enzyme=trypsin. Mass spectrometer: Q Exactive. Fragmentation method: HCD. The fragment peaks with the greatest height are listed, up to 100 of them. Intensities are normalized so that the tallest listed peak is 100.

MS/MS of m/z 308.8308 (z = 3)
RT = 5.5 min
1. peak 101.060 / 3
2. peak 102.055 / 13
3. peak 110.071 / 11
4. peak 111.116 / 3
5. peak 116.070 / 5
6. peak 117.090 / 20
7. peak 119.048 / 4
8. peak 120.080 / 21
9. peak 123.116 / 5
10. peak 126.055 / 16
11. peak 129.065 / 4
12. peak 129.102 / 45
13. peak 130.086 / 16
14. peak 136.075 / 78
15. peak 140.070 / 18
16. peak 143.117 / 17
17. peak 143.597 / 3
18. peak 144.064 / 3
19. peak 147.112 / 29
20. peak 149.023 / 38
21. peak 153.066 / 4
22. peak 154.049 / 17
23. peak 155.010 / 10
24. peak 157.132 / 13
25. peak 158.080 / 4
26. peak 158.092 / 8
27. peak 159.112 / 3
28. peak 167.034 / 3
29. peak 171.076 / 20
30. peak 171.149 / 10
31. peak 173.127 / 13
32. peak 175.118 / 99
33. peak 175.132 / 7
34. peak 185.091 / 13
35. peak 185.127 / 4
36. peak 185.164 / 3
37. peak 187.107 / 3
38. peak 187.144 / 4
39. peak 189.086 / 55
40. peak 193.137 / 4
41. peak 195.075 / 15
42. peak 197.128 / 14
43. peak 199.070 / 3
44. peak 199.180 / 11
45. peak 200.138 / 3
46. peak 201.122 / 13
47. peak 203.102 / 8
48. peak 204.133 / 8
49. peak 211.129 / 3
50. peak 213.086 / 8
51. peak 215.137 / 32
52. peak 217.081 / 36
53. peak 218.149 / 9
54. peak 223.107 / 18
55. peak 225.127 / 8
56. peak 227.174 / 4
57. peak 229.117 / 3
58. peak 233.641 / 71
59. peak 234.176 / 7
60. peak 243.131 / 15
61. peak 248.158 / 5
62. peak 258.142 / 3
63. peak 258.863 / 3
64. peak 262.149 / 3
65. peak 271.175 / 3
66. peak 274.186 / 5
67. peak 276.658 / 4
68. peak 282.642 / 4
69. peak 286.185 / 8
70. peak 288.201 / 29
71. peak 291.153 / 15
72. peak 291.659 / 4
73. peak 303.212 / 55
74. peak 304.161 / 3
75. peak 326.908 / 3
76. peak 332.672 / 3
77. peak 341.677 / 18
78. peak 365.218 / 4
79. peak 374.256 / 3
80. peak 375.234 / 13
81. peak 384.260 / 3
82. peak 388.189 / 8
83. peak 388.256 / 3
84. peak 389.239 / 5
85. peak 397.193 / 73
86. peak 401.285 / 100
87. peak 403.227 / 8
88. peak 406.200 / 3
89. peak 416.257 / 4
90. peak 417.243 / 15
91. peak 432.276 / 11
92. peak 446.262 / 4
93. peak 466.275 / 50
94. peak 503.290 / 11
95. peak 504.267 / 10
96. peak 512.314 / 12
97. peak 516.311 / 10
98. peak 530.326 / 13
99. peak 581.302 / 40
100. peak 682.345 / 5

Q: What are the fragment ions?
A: y(1) +R (175.118), y(2) +K (303.212), y(3) +Y (466.275), y(3)++ (233.641), y(4) +D (581.302), y(4)++ (291.153), y(5) +T (682.345), y(5)++ (341.677), y(6)++ +E (406.200), b(2) +LE (243.131), y(1)-NH3 (158.092), y(2)-NH3 (286.185), y(2)-NH3++ (143.597), y(4)-NH3++ (282.642), y(5)-H2O++ (332.672), y(6)-H2O++ (397.193), a(2) (215.137), immonium E (102.055), immonium Y (136.075)

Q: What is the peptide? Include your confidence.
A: LETDYKR 99%

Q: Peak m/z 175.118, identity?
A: That peak, m/z 175.118, is y(1): the last residue (R), charge 1+.